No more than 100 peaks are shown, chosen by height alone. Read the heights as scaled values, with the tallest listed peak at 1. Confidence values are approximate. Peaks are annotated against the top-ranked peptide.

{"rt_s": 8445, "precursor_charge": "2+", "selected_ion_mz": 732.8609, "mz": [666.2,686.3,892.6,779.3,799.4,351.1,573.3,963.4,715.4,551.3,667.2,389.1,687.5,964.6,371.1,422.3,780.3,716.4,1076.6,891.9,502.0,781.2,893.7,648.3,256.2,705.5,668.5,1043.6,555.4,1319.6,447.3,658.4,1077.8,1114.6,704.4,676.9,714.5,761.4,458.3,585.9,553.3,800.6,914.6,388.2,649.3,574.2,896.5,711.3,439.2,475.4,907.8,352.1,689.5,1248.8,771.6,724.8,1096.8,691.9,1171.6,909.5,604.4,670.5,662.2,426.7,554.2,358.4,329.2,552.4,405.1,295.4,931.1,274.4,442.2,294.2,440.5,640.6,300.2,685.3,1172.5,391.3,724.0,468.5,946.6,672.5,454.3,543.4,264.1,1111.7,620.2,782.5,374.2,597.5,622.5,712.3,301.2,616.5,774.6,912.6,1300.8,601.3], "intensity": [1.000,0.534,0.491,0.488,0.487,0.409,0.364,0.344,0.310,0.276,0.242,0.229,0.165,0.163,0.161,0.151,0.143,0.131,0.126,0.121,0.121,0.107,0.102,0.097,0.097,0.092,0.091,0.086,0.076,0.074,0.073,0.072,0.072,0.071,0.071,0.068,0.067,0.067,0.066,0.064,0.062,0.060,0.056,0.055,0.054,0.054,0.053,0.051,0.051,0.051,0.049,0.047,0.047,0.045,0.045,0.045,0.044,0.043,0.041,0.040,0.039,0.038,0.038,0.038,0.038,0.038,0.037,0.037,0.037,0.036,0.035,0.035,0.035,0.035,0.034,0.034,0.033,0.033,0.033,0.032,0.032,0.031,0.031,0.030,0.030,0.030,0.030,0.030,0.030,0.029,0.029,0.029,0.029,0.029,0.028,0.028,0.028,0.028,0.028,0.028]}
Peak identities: y2 at 294.2; y3 at 351.1; y3 iso1 at 352.1; b3-H2O at 371.1; b3 at 389.1; y4 at 422.3; b4 at 502.0; y5 at 551.3; y5 iso1 at 552.4; b5 at 573.3; b5 iso1 at 574.2; y6-H2O at 648.3; a6 at 658.4; y6 at 666.2; y6 iso1 at 667.2; b6 at 686.3; b6 iso1 at 687.5; y7 at 779.3; y7 iso1 at 780.3; b7 at 799.4; y8 at 892.6; y8 iso1 at 893.7; b8-H2O at 896.5; y9 at 963.4; y9 iso1 at 964.6; b9 at 1043.6; y10 at 1076.6; y10 iso1 at 1077.8; b10 at 1114.6; b11 at 1171.6; b11 iso1 at 1172.5
Sequence: DSWLALLDEAGM(ox)K - 99%
Mods: oxidation on M12
Chemical formula: C64H101N15O22S
Calculated monoisotopic mass: 1463.6966 Da
Matched intensity: 65%
Cleavages seen: 9 of 12
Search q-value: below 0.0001
From protein: Ribosomal RNA small subunit methyltransferase B (rsmB, P36929)
Position in protein: 186-198
Observed mass: 1463.707 Da
Residues the ladder does not order: D1-W3, M12-K13

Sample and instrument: Source organism: Escherichia coli. Conditions of this sample: material: cells. Proteolysis: trypsin. Recorded with CID fragmentation (instrument: LTQ Orbitrap Elite). Fragment m/z values are accurate only to about 0.5.